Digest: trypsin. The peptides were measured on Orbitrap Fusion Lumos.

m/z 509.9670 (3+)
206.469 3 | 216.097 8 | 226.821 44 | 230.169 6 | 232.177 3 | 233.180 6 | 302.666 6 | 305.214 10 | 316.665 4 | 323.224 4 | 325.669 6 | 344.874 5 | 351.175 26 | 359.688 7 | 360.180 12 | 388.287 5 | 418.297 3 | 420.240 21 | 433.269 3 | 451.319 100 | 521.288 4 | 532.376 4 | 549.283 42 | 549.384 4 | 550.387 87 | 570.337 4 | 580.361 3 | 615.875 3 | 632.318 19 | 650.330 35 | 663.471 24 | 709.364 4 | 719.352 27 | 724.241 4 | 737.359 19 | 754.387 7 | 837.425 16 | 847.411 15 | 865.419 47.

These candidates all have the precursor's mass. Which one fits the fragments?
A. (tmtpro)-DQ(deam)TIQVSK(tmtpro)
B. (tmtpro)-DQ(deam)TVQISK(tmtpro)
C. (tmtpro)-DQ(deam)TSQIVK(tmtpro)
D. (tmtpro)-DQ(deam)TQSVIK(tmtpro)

Which one? C, (tmtpro)-DQ(deam)TSQIVK(tmtpro).

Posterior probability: 99%
Ions assigned: y1 at 451.319; y2 at 550.387; y3 at 663.471; b1 at 420.240; b2 at 549.283; b3 at 650.330; b4 at 737.359; b5 at 865.419; y2-18 at 532.376; b3-18 at 632.318; b4-18 at 719.352; b5-18 at 847.411; a2 at 521.288; a4 at 709.364; a5 at 837.425; internal SQ at 216.097; intact tag at 305.214